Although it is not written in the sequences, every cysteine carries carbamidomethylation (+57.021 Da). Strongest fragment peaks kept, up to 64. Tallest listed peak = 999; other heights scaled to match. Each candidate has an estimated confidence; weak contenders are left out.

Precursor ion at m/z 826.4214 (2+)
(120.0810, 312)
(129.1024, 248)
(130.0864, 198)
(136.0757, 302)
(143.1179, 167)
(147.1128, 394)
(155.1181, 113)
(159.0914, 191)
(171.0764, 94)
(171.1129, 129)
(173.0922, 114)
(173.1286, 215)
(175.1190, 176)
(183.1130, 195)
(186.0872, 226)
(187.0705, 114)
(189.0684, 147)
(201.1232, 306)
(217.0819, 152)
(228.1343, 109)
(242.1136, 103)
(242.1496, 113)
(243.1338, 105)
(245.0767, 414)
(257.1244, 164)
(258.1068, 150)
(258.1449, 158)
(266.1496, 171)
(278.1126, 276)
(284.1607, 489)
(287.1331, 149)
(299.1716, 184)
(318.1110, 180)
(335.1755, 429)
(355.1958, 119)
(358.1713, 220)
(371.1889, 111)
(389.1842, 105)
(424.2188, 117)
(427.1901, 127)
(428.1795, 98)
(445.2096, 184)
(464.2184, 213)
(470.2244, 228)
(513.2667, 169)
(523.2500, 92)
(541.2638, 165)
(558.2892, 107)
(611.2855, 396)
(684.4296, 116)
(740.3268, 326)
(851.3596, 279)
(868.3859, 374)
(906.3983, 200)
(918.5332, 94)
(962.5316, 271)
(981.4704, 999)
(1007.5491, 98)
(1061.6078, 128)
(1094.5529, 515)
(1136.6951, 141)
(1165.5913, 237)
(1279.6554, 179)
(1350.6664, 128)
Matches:
1. LSTANAIIQEFEGMK (high)
Precursor error: -0.3 ppm; Cleavages seen: 11 of 14; Protein match: Putative tRNA (cytidine(32)/guanosine(34)-2'-O)-methyltransferase (LOC118269186, A0A2H1VBJ4); Position in protein: 99-113; Species: Spodoptera frugiperda; Precursor neutral mass: 1650.828 Da
Fragment annotation:
147.1128: y1
335.1755: y3
464.2184: y4
611.2855: y5
740.3268: y6
868.3859: y7
981.4704: y8
1094.5529: y9
1165.5913: y10
1350.6664: y12
201.1232: b2
558.2892: b6
129.1024: y1-H2O
130.0864: y1-NH3
851.3596: y7-NH3
183.1130: b2-H2O
284.1607: b3-H2O
355.1958: b4-H2O
470.2244: b5-NH3
541.2638: b6-NH3
173.1286: a2
173.0922: internal TA
186.0872: internal AN
187.0705: internal EG
189.0684: internal GM
242.1496: internal IQ
257.1244: internal ANA
258.1068: internal QE
287.1331: internal TAN
299.1716: internal NAI
318.1110: internal EGM
358.1713: internal TANA
120.0810: imm. F

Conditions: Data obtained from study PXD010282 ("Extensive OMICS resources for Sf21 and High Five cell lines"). Species listed for the study: Spodoptera frugiperda and Trichoplusia ni. Recorded for this sample: strain: Sf21; material: cells; extract: tryptic peptides, high pH reversed-phase prefractionated; method: MaxQuant Andromeda peak list, HCD FTMS. Digestion protease: trypsin. Fragment peaks have been charge-reduced to 1+ wherever their charge could be determined.